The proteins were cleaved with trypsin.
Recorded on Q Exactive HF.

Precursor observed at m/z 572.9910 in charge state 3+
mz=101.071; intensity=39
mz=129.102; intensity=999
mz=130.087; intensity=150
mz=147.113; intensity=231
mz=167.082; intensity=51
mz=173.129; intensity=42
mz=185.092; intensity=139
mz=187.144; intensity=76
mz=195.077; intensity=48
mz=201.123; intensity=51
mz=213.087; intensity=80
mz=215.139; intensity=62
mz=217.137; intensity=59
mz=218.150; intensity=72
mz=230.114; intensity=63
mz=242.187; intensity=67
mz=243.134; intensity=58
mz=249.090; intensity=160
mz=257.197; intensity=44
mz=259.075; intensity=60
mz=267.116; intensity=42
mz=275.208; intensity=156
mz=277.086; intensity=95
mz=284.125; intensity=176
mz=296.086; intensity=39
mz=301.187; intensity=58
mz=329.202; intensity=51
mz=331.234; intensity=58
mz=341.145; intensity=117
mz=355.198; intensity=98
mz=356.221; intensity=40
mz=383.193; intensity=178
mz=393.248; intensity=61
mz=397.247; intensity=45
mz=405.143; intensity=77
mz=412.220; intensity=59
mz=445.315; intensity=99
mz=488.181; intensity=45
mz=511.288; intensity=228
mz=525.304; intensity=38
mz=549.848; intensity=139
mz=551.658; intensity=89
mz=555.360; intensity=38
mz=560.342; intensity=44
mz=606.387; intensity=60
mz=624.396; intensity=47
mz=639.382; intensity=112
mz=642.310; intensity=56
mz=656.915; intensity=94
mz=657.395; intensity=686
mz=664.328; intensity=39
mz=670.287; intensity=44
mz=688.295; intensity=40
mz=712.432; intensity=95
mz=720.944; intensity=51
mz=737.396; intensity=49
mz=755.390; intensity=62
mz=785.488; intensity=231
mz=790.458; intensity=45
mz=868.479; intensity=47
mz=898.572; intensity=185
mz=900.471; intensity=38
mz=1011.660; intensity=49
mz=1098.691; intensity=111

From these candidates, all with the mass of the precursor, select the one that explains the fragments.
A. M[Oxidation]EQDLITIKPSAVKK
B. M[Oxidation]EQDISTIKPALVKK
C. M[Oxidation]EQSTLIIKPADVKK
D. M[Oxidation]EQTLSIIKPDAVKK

Answer: D

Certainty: 0.99
Identified fragments: 129.102 y1-H2O, 657.395 y6, 785.488 y7, 147.113 y1, 511.288 int. PDAVK, 898.572 y8, 383.193 int. PDAV, 284.125 int. PDA, 249.090 a2, 275.208 y2, 130.087 y1-NH3, 549.848 y10++, 341.145 b3-CH4SO, 639.382 y6-H2O, 1098.691 y10, 445.315 y4, 277.086 b2, 712.432 y13-NH3++, 656.915 y12++, 551.658 precursor-CH4SO+++, 213.087 b2-CH4SO, 405.143 b3, 187.144 int. TL-CO, 242.187 int. IK, 230.114 int. QT, 215.139 int. TL, 755.390 b7-CH4SO, 393.248 y7++, 259.075 b2-H2O, 606.387 y11++, 412.220 int. KPDA, 642.310 b6-CH4SO, 201.123 int. LS, 720.944 y13++, 329.202 y6++, 1011.660 y9, 868.479 b8-CH4SO, 488.181 b4-H2O, 257.197 y2-H2O, 560.342 y5, 173.129 int. LS-CO, 688.295 b6-H2O, 101.071 Imm-Q